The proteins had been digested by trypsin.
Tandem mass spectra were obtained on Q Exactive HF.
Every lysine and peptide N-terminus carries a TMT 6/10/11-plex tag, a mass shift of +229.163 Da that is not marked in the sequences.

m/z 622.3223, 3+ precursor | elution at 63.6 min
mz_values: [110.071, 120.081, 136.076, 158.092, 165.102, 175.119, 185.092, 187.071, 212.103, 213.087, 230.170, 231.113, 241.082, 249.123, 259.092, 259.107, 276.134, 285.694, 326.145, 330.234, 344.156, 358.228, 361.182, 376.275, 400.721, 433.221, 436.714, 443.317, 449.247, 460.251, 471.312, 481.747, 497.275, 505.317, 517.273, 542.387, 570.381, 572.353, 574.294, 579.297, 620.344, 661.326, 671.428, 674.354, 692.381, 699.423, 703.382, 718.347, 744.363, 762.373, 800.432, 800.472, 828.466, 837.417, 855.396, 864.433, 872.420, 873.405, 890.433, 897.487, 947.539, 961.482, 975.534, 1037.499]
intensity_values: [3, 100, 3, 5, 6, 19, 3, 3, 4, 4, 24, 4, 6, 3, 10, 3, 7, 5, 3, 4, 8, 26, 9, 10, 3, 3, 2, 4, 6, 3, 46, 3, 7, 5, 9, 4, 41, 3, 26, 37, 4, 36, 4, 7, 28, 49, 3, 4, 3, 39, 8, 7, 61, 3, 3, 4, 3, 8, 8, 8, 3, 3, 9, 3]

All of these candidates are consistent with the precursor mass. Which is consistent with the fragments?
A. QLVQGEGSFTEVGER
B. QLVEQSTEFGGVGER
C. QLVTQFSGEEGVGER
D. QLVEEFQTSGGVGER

D. In terms of matched b and y ions, the counts are 7 for A, 9 for B, 8 for C and 15 for D.

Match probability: 0.99
Peak assignments: 120.08 imm. F, 158.09 y1-NH3, 175.12 y1, 187.07 GE internal, 230.17 whole tag, 241.08 EE-H2O internal, 259.09 EE internal, 276.13 FQ internal, 330.23 a1, 344.16 y3-NH3, 358.23 b1, 361.18 y3, 436.71 y9-H2O 2+, 443.32 a2, 460.25 y4, 471.31 b2, 517.27 y5, 542.39 a3, 570.38 b3, 574.29 y6, 661.33 y7, 671.43 a4, 699.42 b4, 744.36 y8-H2O, 762.37 y8, 800.47 a5, 828.47 b5, 872.42 y9-H2O, 873.41 y9-NH3, 890.43 y9, 947.54 a6, 975.53 b6, 1037.50 y10